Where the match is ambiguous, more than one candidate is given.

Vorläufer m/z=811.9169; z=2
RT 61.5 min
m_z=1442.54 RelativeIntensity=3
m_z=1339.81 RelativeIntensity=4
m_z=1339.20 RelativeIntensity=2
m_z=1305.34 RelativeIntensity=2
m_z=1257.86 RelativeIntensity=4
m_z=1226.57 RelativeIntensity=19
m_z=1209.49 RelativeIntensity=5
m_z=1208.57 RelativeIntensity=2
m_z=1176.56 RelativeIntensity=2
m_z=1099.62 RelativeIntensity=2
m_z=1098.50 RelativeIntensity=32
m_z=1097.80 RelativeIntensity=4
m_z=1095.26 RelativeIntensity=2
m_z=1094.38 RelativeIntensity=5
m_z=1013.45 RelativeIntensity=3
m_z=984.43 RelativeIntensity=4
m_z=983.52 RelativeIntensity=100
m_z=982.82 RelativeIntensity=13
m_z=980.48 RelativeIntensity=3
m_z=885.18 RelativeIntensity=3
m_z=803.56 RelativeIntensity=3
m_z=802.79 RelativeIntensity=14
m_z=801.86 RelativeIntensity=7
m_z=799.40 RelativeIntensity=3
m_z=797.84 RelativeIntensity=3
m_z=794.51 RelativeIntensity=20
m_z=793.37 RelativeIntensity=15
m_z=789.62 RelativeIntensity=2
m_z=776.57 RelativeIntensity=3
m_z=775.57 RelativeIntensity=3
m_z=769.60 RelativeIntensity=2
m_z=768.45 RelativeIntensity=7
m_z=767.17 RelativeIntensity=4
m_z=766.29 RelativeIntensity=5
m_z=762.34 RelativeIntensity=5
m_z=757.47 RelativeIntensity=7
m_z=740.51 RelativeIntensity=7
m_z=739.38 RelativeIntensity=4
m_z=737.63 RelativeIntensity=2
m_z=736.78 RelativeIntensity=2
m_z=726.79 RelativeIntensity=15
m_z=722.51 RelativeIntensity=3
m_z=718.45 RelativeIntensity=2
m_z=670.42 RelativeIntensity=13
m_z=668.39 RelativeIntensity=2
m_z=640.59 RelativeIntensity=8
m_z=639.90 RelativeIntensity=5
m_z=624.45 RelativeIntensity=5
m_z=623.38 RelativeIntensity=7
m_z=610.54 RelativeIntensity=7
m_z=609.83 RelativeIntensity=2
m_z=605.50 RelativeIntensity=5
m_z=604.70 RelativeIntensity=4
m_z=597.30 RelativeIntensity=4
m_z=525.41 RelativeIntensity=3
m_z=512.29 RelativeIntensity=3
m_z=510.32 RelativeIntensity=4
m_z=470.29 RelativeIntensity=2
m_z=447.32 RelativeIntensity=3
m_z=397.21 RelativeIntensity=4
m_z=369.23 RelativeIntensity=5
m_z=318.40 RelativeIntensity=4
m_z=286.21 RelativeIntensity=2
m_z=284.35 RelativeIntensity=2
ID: VALLQDPEFYEHR[Label:13C(6)]
Confidence in the match: 0.99
Mods: a heavy SILAC label on R13 | Chemical formula: C68[13C]6H109N19O22 | Calculated monoisotopic mass: 1621.8196 Da | Explained intensity: 61% | Bond coverage: 10 of 12 | Precursor neutral mass: 1621.819 Da
Interpreted peaks:
318.40  y2
447.32  y3
757.47  y5
983.52  y7
1098.50  y8
1226.57  y9
1339.81  y10
670.42  y10 2+
726.79  y11 2+
284.35  b3
397.21  b4
525.41  b5
640.59  b6
1013.45  b9
1176.56  b10
1442.54  b12
739.38  y5-H2O
740.51  y5-NH3
1208.57  y9-H2O
1209.49  y9-NH3
623.38  b6-NH3
369.23  a4
802.79  p-H2O 2+
984.43  y7 13C
1099.62  y8 13C

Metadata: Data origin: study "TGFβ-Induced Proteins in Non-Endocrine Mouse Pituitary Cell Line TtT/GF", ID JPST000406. Source species: Mus musculus. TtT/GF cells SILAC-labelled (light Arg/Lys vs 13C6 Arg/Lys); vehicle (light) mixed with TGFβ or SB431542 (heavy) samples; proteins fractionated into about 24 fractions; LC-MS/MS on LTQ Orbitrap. Proteolytic enzyme: trypsin. Data acquired on LTQ Orbitrap. MS2 resolution: low (0.5 m/z tolerance).